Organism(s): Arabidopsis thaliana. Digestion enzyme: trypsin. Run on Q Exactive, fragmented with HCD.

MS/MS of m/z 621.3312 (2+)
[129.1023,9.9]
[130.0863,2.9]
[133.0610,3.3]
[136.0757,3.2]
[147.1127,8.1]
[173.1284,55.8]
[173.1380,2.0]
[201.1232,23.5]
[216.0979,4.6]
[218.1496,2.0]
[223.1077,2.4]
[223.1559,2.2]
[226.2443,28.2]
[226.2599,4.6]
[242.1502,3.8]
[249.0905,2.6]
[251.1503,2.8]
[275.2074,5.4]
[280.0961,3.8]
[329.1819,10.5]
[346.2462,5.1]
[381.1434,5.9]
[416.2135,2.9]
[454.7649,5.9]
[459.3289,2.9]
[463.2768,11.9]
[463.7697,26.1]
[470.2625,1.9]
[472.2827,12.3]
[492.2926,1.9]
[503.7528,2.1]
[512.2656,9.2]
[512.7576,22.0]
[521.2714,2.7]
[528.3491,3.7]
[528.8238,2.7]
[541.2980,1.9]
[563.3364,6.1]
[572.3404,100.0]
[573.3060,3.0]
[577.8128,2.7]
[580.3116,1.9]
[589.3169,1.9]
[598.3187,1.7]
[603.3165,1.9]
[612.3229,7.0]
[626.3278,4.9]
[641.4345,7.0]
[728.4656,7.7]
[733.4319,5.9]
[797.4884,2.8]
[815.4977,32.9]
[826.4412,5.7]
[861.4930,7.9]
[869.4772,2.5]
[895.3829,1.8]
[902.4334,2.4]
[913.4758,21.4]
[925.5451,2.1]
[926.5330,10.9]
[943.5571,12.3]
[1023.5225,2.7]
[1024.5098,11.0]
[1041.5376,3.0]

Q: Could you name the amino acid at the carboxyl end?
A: K, that is, lysine.

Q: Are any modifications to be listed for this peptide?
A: Yes, as follows: phosphorylation on S7.

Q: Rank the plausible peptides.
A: SLQSSLS(ph)IAKK
Reliability: secure

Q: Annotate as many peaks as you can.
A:
- y1+, 147.1127
- y2+, 275.2074
- y3+, 346.2462
- y4+, 459.3289
- y5+, 626.3278
- y7+, 826.4412
- y8+, 913.4758
- y9+, 1041.5376
- y9++, 521.2714
- y10++, 577.8128
- b2+, 201.1232
- b3+, 329.1819
- b4+, 416.2135
- y1-H2O+, 129.1023
- y1-NH3+, 130.0863
- y5-H3PO4+, 528.3491
- y6-H3PO4+, 641.4345
- y7-H3PO4+, 728.4656
- y8-H3PO4+, 815.4977
- y9-H3PO4+, 943.5571
- y9-H2O+, 1023.5225
- y9-NH3+, 1024.5098
- y9-H3PO4++, 472.2827
- y9-H2O++, 512.2656
- y9-NH3++, 512.7576
- y10-H3PO4++, 528.8238
- b6-H2O+, 598.3187
- b9-H3PO4+, 869.4772
- a2+, 173.1284
- precursor-H3PO4++, 572.3404
- precursor-H2O++, 612.3229
- QS internal, 216.0979
- LQ internal, 242.1502

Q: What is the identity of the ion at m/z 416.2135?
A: The ion b4+ gives the peak at m/z 416.2135; it corresponds to the first 4 residues (SLQS), charge 1+.